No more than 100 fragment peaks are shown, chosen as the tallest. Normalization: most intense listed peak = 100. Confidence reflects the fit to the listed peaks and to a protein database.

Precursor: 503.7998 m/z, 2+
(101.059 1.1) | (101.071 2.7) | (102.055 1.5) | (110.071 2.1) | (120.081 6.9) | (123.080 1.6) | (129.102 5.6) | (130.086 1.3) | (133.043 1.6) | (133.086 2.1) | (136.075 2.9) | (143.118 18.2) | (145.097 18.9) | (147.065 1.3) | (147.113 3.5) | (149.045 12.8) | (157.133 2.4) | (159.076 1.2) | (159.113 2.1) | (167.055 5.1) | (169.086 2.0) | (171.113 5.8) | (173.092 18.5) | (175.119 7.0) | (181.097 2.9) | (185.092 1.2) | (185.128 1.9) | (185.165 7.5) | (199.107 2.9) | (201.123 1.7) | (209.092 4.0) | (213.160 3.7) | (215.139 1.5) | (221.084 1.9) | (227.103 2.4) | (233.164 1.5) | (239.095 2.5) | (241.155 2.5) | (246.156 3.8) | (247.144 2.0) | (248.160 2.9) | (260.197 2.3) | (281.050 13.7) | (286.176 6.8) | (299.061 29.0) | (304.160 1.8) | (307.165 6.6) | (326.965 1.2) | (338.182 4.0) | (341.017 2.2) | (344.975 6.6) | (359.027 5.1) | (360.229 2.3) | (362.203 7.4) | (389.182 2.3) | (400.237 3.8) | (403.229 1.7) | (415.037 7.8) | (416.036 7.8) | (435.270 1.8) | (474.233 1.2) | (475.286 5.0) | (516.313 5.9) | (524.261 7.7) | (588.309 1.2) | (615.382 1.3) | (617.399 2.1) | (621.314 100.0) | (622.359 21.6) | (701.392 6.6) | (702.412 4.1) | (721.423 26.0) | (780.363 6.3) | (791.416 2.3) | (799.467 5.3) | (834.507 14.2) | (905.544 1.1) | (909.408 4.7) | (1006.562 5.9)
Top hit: TAIVFINTK
Certainty: 0.99
Theoretical neutral mass: 1005.5859 Da | Cleavages seen: 8 of 8 | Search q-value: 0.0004 | Order taken from the database: none
Peak assignments:
  147.113 y1
  248.160 y2
  362.203 y3
  475.286 y4
  622.359 y5
  721.423 y6
  834.507 y7
  905.544 y8
  173.092 b2
  286.176 b3
  129.102 y1-H2O
  130.086 y1-NH3
  145.097 a2
  360.229 int(IVF)
  120.081 immonium F

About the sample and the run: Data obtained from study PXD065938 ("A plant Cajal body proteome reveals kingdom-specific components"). The sample was taken from Nicotiana benthamiana. The protein sample was treated with trypsin for digestion. Processing: isotope clusters collapsed and converted to charge 1; other peaks left as measured.